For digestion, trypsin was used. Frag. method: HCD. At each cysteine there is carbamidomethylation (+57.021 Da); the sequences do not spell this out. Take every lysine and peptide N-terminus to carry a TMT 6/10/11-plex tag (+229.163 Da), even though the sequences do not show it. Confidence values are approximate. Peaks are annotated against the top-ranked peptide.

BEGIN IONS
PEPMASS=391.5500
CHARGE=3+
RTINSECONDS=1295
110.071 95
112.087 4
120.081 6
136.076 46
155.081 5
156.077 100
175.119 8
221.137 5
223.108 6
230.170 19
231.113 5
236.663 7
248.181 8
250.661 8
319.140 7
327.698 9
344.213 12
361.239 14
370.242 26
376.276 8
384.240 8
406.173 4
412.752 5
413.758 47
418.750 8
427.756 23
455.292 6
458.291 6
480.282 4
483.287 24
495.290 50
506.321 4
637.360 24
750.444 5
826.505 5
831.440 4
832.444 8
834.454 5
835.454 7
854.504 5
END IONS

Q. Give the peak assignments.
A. 110.071 is immonium H, 112.087 is immonium R-NH3, 136.076 is immonium Y, 155.081 is int PG, 156.077 is y(1), 230.170 is intact tag, 250.661 is b(2)(2+), 319.140 is y(2), 327.698 is b(4)(2+), 344.213 is b(1), 384.240 is b(5)(2+), 406.173 is y(3), 418.750 is b(6)-H2O(2+), 427.756 is b(6)(2+), 483.287 is b(2)-NH3, 637.360 is b(4)-NH3, 750.444 is b(5)-NH3, 826.505 is a(6), 854.504 is b(6)

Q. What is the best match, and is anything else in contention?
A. NRPGLSYH (99%)